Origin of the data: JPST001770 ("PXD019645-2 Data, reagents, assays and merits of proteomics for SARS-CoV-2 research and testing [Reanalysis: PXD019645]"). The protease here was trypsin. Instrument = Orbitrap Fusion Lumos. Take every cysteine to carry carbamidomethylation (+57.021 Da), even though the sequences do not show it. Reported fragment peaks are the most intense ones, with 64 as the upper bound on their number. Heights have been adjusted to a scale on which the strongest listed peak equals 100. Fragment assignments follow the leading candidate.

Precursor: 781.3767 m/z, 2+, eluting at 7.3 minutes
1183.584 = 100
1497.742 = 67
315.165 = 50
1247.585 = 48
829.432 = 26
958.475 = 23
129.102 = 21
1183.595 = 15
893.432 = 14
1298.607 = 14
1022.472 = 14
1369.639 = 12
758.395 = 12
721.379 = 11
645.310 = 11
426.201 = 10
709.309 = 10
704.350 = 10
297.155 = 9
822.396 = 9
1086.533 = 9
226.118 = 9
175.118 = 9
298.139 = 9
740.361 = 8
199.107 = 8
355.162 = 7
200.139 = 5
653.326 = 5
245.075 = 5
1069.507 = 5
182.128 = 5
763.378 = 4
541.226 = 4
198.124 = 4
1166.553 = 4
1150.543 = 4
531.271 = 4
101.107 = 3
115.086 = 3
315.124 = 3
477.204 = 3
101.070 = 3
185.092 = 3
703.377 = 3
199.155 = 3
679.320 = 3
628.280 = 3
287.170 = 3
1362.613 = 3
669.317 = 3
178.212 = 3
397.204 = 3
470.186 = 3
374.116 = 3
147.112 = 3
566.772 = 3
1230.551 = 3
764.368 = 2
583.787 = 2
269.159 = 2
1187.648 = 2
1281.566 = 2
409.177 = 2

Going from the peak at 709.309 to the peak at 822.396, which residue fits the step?
The gap comes to 113.087. The residue that fits is leucine or isoleucine (L/I), residue mass 113.084.

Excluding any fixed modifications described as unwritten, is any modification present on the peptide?
Yes, namely oxidation on M12.

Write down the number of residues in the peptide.
Residue count: 13.

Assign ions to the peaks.
1183.58 (y10-CH4SO), 315.17 (b3), 1247.59 (y10), 829.43 (y7-CH4SO), 958.48 (y8-CH4SO), 893.43 (y7), 1298.61 (y11-CH4SO), 1022.47 (y8), 758.40 (y6-CH4SO), 645.31 (y5-CH4SO), 426.20 (PQEA internal), 709.31 (y5), 297.16 (b3-H2O), 822.40 (y6), 1086.53 (y9-CH4SO), 175.12 (y1), 298.14 (b3-NH3), 740.36 (b7), 355.16 (PQE internal), 200.14 (b2), 653.33 (PQEAIN internal), 182.13 (b2-H2O), 1150.54 (y9), 531.27 (y4-CH4SO), 101.11 (a1), 101.07 (imm(Q)), 287.17 (a3), 1362.61 (y11), 669.32 (b6), 470.19 (DPQE internal), 1230.55 (y10-NH3)

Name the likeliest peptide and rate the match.
KADPQEAINCLM(+15.99)R
Estimated confidence: 99%

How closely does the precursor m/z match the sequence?
Error in ppm: 0.0 (calculated m/z 781.3767).